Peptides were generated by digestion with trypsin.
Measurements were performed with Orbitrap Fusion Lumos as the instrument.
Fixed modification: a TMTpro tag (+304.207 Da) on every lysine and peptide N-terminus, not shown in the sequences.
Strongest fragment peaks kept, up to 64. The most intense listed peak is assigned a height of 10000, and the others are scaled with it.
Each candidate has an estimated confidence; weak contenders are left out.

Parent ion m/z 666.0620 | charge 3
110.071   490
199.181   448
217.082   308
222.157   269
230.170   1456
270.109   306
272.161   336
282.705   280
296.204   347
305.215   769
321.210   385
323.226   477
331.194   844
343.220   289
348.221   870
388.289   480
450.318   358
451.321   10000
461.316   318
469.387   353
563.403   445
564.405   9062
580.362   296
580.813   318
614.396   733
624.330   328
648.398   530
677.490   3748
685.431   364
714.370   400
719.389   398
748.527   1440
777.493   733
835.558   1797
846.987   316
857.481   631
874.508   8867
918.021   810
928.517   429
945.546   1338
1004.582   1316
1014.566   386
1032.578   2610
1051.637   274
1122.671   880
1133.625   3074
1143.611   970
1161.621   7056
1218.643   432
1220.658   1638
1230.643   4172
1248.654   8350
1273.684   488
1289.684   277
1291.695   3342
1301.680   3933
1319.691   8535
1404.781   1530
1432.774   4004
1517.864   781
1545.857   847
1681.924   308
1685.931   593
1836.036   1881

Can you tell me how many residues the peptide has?
Length: 14 residues.

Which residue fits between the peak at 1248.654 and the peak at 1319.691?
It works out to 71.037, which fits alanine (A) (residue mass 71.037).

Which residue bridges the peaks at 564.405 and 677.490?
Spacing 113.085 -> leucine or isoleucine (L/I), residue mass 113.084.

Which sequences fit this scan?
RAVAGDASESALLK [99%]

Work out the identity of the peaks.
451.321 → y1
564.405 → y2
282.705 → y2^2+
677.490 → y3
748.527 → y4
835.558 → y5
1051.637 → y7
1122.671 → y8
461.316 → b1
874.508 → b6
945.546 → b7
1032.578 → b8
1161.621 → b9
1248.654 → b10
1319.691 → b11
1432.774 → b12
1545.857 → b13
1517.864 → y13-H2O
614.396 → b3-NH3
685.431 → b4-NH3
343.220 → b4-NH3^2+
857.481 → b6-NH3
928.517 → b7-NH3
1014.566 → b8-H2O
1143.611 → b9-H2O
1230.643 → b10-H2O
1301.680 → b11-H2O
1004.582 → a8
1133.625 → a9
1220.658 → a10
1291.695 → a11
1404.781 → a12
217.082 → internal SE
272.161 → internal SAL
305.215 → tag ion